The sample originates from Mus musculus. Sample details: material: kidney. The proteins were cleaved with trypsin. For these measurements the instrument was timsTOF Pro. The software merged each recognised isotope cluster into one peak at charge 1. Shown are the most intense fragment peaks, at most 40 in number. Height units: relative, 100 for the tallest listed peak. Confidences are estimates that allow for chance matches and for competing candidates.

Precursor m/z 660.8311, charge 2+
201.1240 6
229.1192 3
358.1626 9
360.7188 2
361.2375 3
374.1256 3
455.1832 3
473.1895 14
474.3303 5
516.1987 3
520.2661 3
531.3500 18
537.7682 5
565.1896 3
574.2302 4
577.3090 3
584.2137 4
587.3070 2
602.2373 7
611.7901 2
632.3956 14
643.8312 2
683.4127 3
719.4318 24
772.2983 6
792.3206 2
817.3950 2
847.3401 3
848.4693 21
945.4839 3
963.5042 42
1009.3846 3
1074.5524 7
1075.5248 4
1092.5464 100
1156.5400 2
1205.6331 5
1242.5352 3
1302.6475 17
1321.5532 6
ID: DIEDESTGLK[+86.0368]K
Certainty: 90%
Modified residues: hydroxyisobutyrylation on K10
Chemical formula: C55H93N13O24
Monoisotopic mass: 1319.6456 Da
Error: +1.5 ppm
Share of listed intensity explained: 79%
Bonds covered: 8 of 10
Measured neutral mass: 1319.648 Da
Peak identities:
| m/z | ion |
|---|---|
| 474.33 | y3 |
| 531.35 | y4 |
| 632.40 | y5 |
| 719.43 | y6 |
| 848.47 | y7 |
| 963.50 | y8 |
| 1092.55 | y9 |
| 1205.63 | y10 |
| 229.12 | b2 |
| 358.16 | b3 |
| 473.19 | b4 |
| 602.24 | b5 |
| 847.34 | b8 |
| 945.48 | y8-H2O |
| 1075.52 | y9-NH3 |
| 537.77 | y9-H2O++ |
| 455.18 | b4-H2O |
| 772.30 | b7-H2O |
| 1156.54 | b10-H2O |
| 201.12 | a2 |